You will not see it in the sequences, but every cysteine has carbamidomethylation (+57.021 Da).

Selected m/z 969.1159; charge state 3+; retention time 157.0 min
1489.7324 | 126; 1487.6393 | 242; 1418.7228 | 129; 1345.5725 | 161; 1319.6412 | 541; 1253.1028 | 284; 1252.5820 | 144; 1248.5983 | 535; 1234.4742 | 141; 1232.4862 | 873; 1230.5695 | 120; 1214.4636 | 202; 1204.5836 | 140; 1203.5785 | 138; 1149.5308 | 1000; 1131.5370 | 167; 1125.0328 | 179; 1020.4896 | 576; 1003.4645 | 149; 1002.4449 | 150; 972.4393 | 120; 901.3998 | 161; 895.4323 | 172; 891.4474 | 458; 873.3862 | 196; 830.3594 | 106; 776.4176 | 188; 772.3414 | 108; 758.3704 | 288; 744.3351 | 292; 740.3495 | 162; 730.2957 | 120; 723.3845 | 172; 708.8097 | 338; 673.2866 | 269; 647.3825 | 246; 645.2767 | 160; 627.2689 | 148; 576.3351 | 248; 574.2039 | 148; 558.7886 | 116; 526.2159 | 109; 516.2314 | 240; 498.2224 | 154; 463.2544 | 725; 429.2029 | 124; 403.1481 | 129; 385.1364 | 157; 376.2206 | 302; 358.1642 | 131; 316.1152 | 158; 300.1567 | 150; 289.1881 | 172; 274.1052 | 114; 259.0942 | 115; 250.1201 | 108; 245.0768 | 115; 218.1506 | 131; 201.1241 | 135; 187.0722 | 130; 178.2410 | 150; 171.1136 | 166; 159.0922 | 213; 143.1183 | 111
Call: ESGEIELDEDDLAAVAVEEDEAISSAAK [99%]
PTMs: none
Elemental formula: C120H193N29O54
Precursor error: +0.4 ppm
Protein: DNA topoisomerase 2 top-2 (top-2, Q23670)
Measured neutral mass: 2904.326 Da
Residues whose order the peaks leave open: E1-G3, L7-D8, E9-D11, A27-K28
Annotated peaks: 218.1506 y2, 289.1881 y3, 376.2206 y4, 463.2544 y5, 576.3351 y6, 647.3825 y7, 776.4176 y8, 891.4474 y9, 1020.4896 y10, 1149.5308 y11, 1248.5983 y12, 1319.6412 y13, 1418.7228 y14, 1489.7324 y15, 274.1052 b3, 403.1481 b4, 516.2314 b5, 645.2767 b6, 873.3862 b8, 1232.4862 b11, 1345.5725 b12, 1487.6393 b14, 201.1241 y2-17, 1003.4645 y10-17, 385.1364 b4-18, 498.2224 b5-18, 627.2689 b6-18, 740.3495 b7-18, 1214.4636 b11-18, 143.1183 internal-AV-28, 171.1136 internal-AV, 187.0722 internal-GE, 245.0768 internal-DE, 259.0942 internal-EE, 300.1567 internal-GEI, 316.1152 internal-DEA, 358.1642 internal-ELD, 429.2029 internal-GEIE

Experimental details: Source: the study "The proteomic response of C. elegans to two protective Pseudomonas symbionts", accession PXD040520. Derived from Caenorhabditis elegans. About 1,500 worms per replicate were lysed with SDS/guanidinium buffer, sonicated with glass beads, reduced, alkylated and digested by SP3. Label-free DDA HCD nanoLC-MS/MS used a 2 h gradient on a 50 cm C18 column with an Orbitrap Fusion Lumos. Sample details: material: whole body; genotype: wild type; treatment: Pseudomonas lurida MYb11; time: 12 h post L4 (young adult); medium: peptone-free medium plates. Protease used: trypsin. Acquisition: HCD on Orbitrap Fusion Lumos.